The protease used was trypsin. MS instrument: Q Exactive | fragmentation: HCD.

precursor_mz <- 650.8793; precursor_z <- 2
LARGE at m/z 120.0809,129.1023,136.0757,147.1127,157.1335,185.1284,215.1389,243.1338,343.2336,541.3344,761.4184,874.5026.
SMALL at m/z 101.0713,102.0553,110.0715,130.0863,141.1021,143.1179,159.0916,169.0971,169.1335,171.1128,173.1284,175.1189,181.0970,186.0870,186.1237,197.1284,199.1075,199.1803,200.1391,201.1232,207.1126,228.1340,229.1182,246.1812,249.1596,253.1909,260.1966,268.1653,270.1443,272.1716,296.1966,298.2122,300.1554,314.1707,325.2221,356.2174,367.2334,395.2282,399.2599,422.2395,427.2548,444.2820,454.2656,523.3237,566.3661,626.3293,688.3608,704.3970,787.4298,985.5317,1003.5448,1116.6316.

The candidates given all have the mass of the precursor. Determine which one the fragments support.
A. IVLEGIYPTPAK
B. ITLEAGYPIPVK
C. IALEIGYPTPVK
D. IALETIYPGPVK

C. Matched b and y ion counts: 2 for A, 4 for B, 13 for C and 9 for D.

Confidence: almost certain, 99%
Ions assigned: 102.0553 imm E, 129.1023 y(1)-H2O, 130.0863 y(1)-NH3, 136.0757 imm Y, 143.1179 int IG-CO, 147.1127 y(1), 157.1335 a(2), 169.1335 int PV-CO, 171.1128 int IG, 181.0970 int PT-H2O, 185.1284 b(2), 197.1284 int PV, 199.1075 int PT, 215.1389 int LE-CO, 243.1338 int LE, 246.1812 y(2), 298.2122 b(3), 300.1554 int EIG, 314.1707 int ALE, 325.2221 y(3)-H2O, 343.2336 y(3), 356.2174 int LEI, 395.2282 int PTPV, 399.2599 a(4), 427.2548 b(4), 444.2820 y(4), 523.3237 y(5)-H2O, 541.3344 y(5), 704.3970 y(6), 761.4184 y(7), 874.5026 y(8), 985.5317 y(9)-H2O, 1003.5448 y(9), 1116.6316 y(10)